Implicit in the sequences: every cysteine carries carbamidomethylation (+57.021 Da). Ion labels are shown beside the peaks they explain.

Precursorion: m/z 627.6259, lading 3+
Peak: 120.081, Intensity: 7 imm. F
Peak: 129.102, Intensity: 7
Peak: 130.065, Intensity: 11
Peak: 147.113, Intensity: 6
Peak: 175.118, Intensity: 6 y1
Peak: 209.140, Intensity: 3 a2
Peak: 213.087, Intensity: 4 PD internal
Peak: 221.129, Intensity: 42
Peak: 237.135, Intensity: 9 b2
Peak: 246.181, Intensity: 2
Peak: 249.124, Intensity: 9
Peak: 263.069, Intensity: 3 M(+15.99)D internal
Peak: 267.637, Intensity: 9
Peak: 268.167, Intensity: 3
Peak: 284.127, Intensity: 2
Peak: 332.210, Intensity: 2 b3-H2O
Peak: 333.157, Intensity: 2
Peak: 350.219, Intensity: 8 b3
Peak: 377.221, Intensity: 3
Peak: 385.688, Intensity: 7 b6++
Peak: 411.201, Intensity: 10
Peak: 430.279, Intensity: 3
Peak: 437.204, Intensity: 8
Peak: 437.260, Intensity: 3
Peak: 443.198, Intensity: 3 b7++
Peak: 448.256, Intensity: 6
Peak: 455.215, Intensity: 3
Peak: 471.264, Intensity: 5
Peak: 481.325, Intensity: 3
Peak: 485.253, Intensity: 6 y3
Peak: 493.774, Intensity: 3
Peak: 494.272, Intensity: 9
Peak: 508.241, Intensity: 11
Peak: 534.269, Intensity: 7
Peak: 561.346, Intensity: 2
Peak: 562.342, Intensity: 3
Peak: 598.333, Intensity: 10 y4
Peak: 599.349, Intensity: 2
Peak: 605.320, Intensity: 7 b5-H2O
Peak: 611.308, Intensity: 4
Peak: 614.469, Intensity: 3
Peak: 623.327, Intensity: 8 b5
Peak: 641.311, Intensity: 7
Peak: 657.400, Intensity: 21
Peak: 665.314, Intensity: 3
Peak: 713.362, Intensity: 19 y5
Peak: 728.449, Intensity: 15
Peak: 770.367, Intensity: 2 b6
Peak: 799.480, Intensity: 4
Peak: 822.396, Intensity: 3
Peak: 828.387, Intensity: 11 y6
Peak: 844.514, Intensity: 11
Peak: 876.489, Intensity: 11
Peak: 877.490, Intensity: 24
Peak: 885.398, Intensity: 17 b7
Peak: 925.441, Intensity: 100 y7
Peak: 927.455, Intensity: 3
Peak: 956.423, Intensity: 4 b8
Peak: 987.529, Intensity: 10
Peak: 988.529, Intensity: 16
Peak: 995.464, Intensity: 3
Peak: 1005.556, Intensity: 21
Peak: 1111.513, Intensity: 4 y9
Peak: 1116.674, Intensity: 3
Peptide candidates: {"HVISWM(+15.99)DAPDDLYFR": "99%"}
Mods: oxidation on M6
Theoretical neutral mass: 1879.8563 Da
Precursor mass error: -0.2 ppm
Share of listed intensity explained: 41%
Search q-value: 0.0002
Measured neutral mass: 1879.856 Da

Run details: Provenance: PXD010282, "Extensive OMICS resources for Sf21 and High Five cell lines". Organisms in this study: Spodoptera frugiperda and Trichoplusia ni. Sample conditions: strain: High Five; material: cells; extract: tryptic peptides, high pH reversed-phase prefractionated; method: MaxQuant Andromeda peak list, HCD FTMS. Proteins were cut into peptides with trypsin. Peaks come from MaxQuant's processed lists, in which most multiply charged fragments are given as 1+.